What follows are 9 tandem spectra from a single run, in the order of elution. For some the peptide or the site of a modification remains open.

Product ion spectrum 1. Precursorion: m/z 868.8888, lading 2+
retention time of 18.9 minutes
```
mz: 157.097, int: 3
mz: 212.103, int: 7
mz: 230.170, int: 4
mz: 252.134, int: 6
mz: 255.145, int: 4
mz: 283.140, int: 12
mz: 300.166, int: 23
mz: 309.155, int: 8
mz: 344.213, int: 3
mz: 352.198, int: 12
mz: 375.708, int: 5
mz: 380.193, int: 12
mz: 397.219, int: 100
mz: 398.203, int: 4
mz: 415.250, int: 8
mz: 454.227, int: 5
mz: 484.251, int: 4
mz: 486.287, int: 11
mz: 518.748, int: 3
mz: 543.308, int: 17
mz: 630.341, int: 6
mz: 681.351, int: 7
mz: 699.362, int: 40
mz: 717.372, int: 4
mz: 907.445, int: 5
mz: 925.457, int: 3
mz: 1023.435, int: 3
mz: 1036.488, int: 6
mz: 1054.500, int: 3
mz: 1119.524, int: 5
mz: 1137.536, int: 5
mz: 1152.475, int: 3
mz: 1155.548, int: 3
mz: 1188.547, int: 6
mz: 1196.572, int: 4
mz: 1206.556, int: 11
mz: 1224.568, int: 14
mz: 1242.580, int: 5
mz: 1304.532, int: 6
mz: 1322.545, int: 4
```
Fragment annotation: 699.36 is b7-H2O, 543.31 is b5, 283.14 is y4-H2O, 486.29 is b4, 309.16 is int PPGG, 415.25 is b3, 212.10 is int PGG, 630.34 is b6, 252.13 is int PPG, 398.20 is y5, 717.37 is b7, 230.17 is cleaved tag, 1054.50 is b10-NH3, 344.21 is b2, 1155.55 is b11-NH3, 925.46 is b9-H2O
Best match: [TMT6plex]-GGAAGSSPEQTS[Phospho]PPGGA, probability 0.85

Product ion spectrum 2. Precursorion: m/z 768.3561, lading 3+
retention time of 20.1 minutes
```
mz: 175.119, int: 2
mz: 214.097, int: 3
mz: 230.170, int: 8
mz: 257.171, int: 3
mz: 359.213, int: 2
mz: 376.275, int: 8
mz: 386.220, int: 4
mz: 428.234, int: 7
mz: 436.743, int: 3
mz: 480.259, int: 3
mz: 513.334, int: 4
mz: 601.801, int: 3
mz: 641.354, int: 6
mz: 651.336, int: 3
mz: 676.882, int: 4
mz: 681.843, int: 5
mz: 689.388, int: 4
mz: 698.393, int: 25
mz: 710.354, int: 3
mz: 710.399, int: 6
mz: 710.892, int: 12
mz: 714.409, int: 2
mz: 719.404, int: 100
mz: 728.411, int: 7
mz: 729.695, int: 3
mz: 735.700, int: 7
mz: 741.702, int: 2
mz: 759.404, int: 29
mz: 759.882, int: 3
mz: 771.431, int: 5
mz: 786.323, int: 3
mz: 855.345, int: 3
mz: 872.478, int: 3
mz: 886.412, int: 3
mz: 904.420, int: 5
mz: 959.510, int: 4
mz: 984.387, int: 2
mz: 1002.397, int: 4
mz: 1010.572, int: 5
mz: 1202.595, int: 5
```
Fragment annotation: 376.28 is y1, 230.17 is cleaved tag, 428.23 is y6-NH3++, 735.70 is precursor-H3PO4+++, 771.43 is y5, 904.42 is b8-H3PO4, 1202.60 is y10, 1002.40 is b8, 513.33 is y2, 386.22 is y5++, 959.51 is y7, 872.48 is y6, 651.34 is y11++, 257.17 is y2++, 480.26 is y7++, 855.35 is b7-H2O, 601.80 is y10++, 436.74 is y6++, 786.32 is b6, 984.39 is b8-H2O, 714.41 is y4
Best match: [TMT6plex]-SSS[Phospho]SAGSEVGGQ[Deamidated]STGSNHK[TMT6plex], probability 0.90

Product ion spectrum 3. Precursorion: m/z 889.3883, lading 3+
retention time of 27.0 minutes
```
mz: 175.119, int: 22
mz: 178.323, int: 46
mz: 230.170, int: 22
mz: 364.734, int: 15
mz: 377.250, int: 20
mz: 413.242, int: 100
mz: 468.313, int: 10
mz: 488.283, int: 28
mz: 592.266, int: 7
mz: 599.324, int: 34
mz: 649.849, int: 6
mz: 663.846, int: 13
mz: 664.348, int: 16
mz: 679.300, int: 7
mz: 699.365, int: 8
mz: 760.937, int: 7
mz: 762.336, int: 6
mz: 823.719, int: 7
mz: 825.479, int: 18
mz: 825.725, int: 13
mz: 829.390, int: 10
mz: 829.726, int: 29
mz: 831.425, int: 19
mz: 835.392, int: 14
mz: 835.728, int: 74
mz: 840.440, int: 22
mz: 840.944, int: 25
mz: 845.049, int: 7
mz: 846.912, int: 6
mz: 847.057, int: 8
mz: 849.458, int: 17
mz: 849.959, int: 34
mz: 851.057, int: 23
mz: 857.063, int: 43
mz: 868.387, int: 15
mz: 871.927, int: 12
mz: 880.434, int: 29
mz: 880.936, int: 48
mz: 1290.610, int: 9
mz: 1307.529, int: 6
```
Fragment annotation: 413.24 is b5++, 599.32 is b9++, 230.17 is cleaved tag, 175.12 is y1, 825.48 is b5, 664.35 is b10++ isotope, 663.85 is b10++, 871.93 is b14++, 468.31 is b2-NH3, 699.37 is b11++, 592.27 is y6-H3PO4, 679.30 is y7-H3PO4
Best match: [TMT6plex]-VRPQDSIGDEASEEM[Oxidation]SSSSSS[Phospho]R, probability 0.20; or [TMT6plex]-VRPQDSIGDEASEEM[Oxidation]SSSS[Phospho]SSR, probability 0.20; or [TMT6plex]-VRPQDSIGDEASEEM[Oxidation]SSS[Phospho]SSSR, probability 0.15; or [TMT6plex]-VRPQDSIGDEASEEM[Oxidation]SSSSS[Phospho]SR, probability 0.15
The site of the modification is ambiguous.

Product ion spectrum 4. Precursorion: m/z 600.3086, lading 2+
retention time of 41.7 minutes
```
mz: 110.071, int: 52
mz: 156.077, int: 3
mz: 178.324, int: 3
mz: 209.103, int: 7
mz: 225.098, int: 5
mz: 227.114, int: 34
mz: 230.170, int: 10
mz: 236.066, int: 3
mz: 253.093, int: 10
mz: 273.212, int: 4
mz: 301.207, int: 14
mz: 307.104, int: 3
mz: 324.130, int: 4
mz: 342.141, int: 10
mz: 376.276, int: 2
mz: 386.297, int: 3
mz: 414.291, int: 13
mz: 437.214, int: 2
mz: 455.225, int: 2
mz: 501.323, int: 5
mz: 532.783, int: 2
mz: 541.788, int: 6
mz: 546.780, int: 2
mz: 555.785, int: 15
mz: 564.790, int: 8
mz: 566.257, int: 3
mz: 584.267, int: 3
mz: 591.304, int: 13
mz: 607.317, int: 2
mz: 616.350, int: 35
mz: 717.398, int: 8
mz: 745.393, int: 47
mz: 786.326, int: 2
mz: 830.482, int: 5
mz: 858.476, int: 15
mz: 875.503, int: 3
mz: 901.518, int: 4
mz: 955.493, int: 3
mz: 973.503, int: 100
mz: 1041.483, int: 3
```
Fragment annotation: 973.50 is b7, 110.07 is H immonium, 745.39 is b5, 616.35 is b4, 227.11 is y2, 555.79 is b8++, 858.48 is b6, 301.21 is b1, 591.30 is precursor-H2O++, 414.29 is b2, 230.17 is cleaved tag, 253.09 is int DH, 342.14 is y3, 717.40 is a5, 209.10 is y2-H2O, 501.32 is b3, 225.10 is int DH-CO, 830.48 is a6, 324.13 is y3-H2O, 273.21 is a1, 386.30 is a2, 584.27 is y5, 955.49 is b7-H2O, 566.26 is y5-H2O, 455.23 is y4, 546.78 is b8-H2O++, 786.33 is y7, 437.21 is y4-H2O
Best match: [TMT6plex]-AISDELDHA, probability 0.99

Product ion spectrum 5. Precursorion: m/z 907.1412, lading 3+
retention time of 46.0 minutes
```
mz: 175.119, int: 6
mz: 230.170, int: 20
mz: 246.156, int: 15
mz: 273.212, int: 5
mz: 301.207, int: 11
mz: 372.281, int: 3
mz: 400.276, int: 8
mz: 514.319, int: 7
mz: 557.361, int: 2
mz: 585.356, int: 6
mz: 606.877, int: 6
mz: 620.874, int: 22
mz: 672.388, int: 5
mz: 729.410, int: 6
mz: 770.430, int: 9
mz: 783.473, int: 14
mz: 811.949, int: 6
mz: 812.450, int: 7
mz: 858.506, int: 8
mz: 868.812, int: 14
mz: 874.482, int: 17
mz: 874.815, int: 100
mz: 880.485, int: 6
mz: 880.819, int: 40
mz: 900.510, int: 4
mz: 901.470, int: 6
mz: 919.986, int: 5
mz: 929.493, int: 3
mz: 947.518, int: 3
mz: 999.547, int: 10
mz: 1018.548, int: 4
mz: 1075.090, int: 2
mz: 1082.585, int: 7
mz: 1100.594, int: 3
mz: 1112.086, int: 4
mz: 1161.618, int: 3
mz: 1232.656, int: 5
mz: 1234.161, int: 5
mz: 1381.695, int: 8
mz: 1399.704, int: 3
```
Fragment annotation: 620.87 is b9++, 230.17 is cleaved tag, 874.48 is precursor-H3PO4+++, 246.16 is y2, 783.47 is y7, 301.21 is b1, 999.55 is y9, 770.43 is b12++, 400.28 is b2, 1381.70 is y13-H3PO4, 812.45 is b13-H3PO4++ isotope, 514.32 is b3, 1082.59 is y10-H3PO4, 811.95 is b13-H3PO4++, 175.12 is y1, 729.41 is b6, 585.36 is b4, 901.47 is precursor-NH3+++, 919.99 is b15-H3PO4++, 672.39 is b5, 273.21 is a1, 372.28 is a2, 557.36 is a4
Best match: [TMT6plex]-AVNASGPGK[TMT6plex]PSDT[Phospho]SEPVLVEAR, probability 0.75; or [TMT6plex]-AVNASGPGK[TMT6plex]PS[Phospho]DTSEPVLVEAR, probability 0.25
The site of the modification is ambiguous.

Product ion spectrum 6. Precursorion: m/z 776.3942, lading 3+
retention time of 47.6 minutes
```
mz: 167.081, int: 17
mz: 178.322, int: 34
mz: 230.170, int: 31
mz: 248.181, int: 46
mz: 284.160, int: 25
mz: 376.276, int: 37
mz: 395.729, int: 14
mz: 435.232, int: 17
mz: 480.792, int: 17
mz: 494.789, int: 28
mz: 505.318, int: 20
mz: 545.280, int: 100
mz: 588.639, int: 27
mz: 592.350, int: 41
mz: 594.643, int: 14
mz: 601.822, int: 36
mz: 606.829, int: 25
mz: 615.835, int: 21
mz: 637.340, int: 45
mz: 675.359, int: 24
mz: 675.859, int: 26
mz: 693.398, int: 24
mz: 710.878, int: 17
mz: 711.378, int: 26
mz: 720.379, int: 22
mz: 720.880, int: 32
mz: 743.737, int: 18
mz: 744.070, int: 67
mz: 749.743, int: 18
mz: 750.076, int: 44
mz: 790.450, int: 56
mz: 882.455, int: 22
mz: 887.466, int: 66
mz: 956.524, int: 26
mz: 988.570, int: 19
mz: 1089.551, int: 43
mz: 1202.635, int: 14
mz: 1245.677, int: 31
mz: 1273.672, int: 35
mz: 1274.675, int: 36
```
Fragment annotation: 545.28 is b7++, 790.45 is y5, 637.34 is b9++, 1089.55 is b7, 592.35 is y3, 376.28 is y1, 1274.68 is b9 isotope, 601.82 is b8++, 1273.67 is b9, 720.88 is b11-H3PO4++ isotope, 230.17 is cleaved tag, 1245.68 is a9, 693.40 is y4, 720.38 is b11-H3PO4++, 505.32 is y2, 743.74 is precursor-H3PO4+++, 395.73 is y5++, 1202.64 is b8
Best match: [TMT6plex]-SRPQFEDLAPS[Phospho]PTSEK[TMT6plex], probability 0.99

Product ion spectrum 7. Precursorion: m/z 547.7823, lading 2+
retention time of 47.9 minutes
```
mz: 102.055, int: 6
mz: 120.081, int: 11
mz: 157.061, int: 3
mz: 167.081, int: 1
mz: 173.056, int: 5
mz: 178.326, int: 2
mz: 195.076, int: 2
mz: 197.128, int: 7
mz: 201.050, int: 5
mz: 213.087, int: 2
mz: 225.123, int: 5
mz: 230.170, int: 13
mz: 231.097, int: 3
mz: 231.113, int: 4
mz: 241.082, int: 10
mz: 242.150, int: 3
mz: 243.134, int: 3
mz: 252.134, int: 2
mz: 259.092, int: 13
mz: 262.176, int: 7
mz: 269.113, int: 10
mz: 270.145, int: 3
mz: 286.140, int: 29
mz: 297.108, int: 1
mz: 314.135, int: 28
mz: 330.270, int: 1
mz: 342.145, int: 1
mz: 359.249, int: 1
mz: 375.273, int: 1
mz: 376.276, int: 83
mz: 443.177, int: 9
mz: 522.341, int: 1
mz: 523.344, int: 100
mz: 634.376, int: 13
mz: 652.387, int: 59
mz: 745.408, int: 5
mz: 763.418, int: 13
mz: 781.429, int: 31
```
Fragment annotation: 523.34 is y2, 376.28 is y1, 652.39 is y3, 781.43 is y4, 286.14 is a3, 314.14 is b3, 763.42 is y4-H2O, 230.17 is cleaved tag, 634.38 is y3-H2O, 259.09 is int EE, 120.08 is F immonium, 241.08 is int EE-H2O, 443.18 is b4, 102.06 is E immonium, 231.10 is int EE-CO, 213.09 is int PD, 359.25 is y1-NH3
Best match: TPDEEFK[TMT6plex], probability 0.90

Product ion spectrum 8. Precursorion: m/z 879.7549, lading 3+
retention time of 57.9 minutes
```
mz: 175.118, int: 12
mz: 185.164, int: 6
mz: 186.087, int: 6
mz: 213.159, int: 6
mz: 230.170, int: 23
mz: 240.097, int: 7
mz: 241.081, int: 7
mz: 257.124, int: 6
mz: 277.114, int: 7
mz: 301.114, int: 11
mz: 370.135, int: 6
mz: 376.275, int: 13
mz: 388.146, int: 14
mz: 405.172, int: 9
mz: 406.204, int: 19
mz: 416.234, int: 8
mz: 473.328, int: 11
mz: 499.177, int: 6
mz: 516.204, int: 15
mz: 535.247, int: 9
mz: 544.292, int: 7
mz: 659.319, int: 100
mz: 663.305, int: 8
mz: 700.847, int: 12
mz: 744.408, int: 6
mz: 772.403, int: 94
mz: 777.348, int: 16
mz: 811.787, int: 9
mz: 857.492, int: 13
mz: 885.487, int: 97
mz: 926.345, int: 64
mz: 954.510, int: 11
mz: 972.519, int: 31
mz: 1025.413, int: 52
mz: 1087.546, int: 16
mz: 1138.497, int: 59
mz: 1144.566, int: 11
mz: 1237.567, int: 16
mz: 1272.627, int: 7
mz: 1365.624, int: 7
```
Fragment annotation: 659.32 is b4, 885.49 is b6, 772.40 is b5, 926.35 is y8, 1138.50 is y10, 1025.41 is y9, 972.52 is b7, 230.17 is cleaved tag, 406.20 is y4, 777.35 is y7, 1087.55 is b8, 1237.57 is y11, 388.15 is int SN[Deamidated]GQ, 857.49 is a6, 175.12 is y1, 1144.57 is b9, 301.11 is int N[Deamidated]GQ, 954.51 is b7-H2O, 535.25 is y5, 416.23 is b2, 663.31 is y6, 1272.63 is b10, 544.29 is b3, 1365.62 is y12, 744.41 is a5, 185.16 is int VL-CO, 186.09 is int GQ, 257.12 is int QQ, 213.16 is int VL
Best match: [TMT6plex]-GEQDLISN[Deamidated]GQQVLVC[Methylthio]NQEGSSR, probability 0.99

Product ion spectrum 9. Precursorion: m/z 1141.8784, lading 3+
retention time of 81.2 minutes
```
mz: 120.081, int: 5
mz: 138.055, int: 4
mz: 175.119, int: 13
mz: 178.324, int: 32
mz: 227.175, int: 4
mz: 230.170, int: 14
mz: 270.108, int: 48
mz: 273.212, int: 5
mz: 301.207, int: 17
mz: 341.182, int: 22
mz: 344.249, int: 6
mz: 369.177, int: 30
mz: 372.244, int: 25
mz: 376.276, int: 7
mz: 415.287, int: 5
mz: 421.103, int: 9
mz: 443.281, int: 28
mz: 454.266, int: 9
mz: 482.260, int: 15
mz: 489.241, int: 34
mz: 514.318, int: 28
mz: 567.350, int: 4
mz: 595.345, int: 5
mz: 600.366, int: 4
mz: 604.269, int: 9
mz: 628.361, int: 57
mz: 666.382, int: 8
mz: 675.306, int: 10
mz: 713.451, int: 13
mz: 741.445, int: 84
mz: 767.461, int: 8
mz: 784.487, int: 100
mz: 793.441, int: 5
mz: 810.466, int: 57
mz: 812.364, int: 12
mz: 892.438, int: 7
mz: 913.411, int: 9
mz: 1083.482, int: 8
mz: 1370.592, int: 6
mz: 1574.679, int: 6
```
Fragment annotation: 741.45 is b6, 628.36 is b5, 270.11 is int PGD, 489.24 is y4, 369.18 is int PGDV, 514.32 is b4, 443.28 is b3, 372.24 is b2, 301.21 is b1, 482.26 is int PGDVI, 230.17 is cleaved tag, 713.45 is a6, 175.12 is y1, 812.36 is y7, 675.31 is y6, 604.27 is y5, 913.41 is y8, 1083.48 is y10-CH4SO, 1574.68 is y15-CH4SO, 344.25 is a2, 1370.59 is y13-CH4SO, 273.21 is a1, 120.08 is F immonium, 595.35 is int PGDVIL, 415.29 is a3, 600.37 is a5, 227.18 is int IL
Best match: [TMT6plex]-AAAANLC[Methylthio]PGDVILAIDGFGTESM[Oxidation]THADAQDR isolated at M+2, probability 0.70; or [TMT6plex]-AAAANLC[Methylthio]P[Oxidation]GDVILAIDGFGTESMTHADAQDR isolated at M+2, probability 0.20
The site of the modification is ambiguous.

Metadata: Sample organism: Mus musculus. Sample conditions: strain: C57BL/6J; material: quadriceps muscle; extract: TiO2 phosphopeptide enrichment (acetyl-lysine flow-through); sex: male; mixed groups: young, aged, aged + Corylin, pooled reference. Digested with trypsin. For these measurements the instrument was Orbitrap Fusion Lumos.